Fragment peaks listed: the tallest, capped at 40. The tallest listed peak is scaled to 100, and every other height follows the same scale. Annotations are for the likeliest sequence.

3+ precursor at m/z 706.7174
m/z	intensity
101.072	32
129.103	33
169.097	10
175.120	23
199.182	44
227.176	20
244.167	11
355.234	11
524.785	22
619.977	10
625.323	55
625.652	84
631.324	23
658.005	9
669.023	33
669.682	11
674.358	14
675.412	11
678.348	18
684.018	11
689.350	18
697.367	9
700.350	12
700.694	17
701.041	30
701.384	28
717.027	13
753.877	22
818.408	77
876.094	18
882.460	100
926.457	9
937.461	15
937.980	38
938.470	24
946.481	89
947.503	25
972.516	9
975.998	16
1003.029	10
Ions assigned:
mz,ion
882.460,y14(2+)
946.481,y15(2+)
818.408,y13(2+)
199.182,a2
937.980,y15-NH3(2+)
669.023,y16(3+)
101.072,imm. Q
701.041,precursor-NH3(3+)
631.324,y15(3+)
175.120,y1
753.877,y12(2+)
524.785,y8(2+)
227.176,b2
689.350,y11(2+)
937.461,y15-H2O(2+)
355.234,b3
1003.029,y16(2+)
972.516,b16(2+)
Matches:
1. LLQKEETLDRKMESLER (prob. 0.99)
Mods: none | Formula: C89H156N26O31S | Monoisotopic mass: 2117.1151 Da | Matched intensity: 58% | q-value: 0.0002 | From protein: Ribonuclease Y (rny, A0A8S0WH74) | Location: 94-110 | Precursor neutral mass: 2117.130 Da

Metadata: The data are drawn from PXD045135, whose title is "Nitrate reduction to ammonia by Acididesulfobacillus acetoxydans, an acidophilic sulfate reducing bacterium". Sampled organism(s): Acididesulfobacillus acetoxydans. Experimental condition: strain: DSM 29876; material: cells; medium: anoxic basal medium with glycerol and yeast extract; time: mid-exponential phase; treatment: sulfate as electron acceptor (20 mM sulfate). enzyme=trypsin. Spectra from Orbitrap Exploris 480, fragmentation method HCD.